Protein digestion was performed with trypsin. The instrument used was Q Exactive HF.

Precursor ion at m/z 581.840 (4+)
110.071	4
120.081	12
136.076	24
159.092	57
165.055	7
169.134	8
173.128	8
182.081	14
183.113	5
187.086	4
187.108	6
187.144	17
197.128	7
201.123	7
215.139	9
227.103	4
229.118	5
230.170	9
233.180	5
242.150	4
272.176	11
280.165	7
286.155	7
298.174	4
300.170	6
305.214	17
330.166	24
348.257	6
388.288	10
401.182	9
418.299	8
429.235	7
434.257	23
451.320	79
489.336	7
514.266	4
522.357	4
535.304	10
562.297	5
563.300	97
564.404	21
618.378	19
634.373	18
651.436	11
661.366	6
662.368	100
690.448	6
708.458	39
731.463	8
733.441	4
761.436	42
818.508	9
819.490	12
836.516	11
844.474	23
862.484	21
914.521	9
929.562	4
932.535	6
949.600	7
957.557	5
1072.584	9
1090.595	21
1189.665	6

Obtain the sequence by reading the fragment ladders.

With a charge of 4+, the precursor at m/z 581.840 amounts to 2323.331 Da as a neutral molecule.

y fragments, read from the C-terminus, starting with one water and one proton (19.018):
y1 451.320: +432.302 = K(+304.21)
y2 564.404: +113.084 = L/I
y3 651.436: +87.032 = S
y4 708.458: +57.022 = G
y5 836.516: +128.058 = Q
y6 949.600: +113.084 = L/I
From the last y ion up to MH+: 1374.74 = residues not identified by this step

For the b series, read from the N-terminus and start from a proton (1.007):
b1 434.257: +433.250 = E with the terminal +304.21
b2 563.300: +129.043 = E
b3 662.368: +99.068 = V
b4 761.436: +99.068 = V
b5 862.484: +101.048 = T
b7 1090.595: +228.111 = maybe D + L/I, or E + V, or M + P; order not shown
b8 1189.665: +99.070 = V

b 1189.665 plus y 949.600 differs from the neutral mass plus two protons by 186.08 = W

Combined: [TMTpro]-EEVVT<228.111>VWLQGSLK[TMTpro]. These steps give only the mass of each gap. L = Leu or Ile.

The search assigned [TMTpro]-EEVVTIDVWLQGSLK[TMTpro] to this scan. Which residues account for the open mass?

- ID: calculated 228.111, observed 228.111
Whole peptide: calculated 2323.328 Da, measured 2323.331.

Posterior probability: 0.99
Fragment annotation: 451.32 y1, 564.40 y2, 651.44 y3, 708.46 y4, 836.52 y5, 949.60 y6, 434.26 b1, 563.30 b2, 662.37 b3, 761.44 b4, 862.48 b5, 1090.60 b7, 1189.67 b8, 690.45 y4-H2O, 818.51 y5-H2O, 819.49 y5-NH3, 844.47 b5-H2O, 957.56 b6-H2O, 1072.58 b7-H2O, 535.30 a2, 634.37 a3, 733.44 a4, 173.13 int VT-CO, 183.11 int VT-H2O, 187.14 int TI-CO, 197.13 int TI-H2O, 201.12 int VT, 215.14 int TI, 229.12 int EV, 242.15 int LQ, 272.18 int WL-CO, 286.16 int VW, 300.17 int WL, 330.17 int TID, 401.18 int DVW, 429.24 int EVVT, 514.27 int IDVW, 159.09 imm(W), 305.21 cleaved tag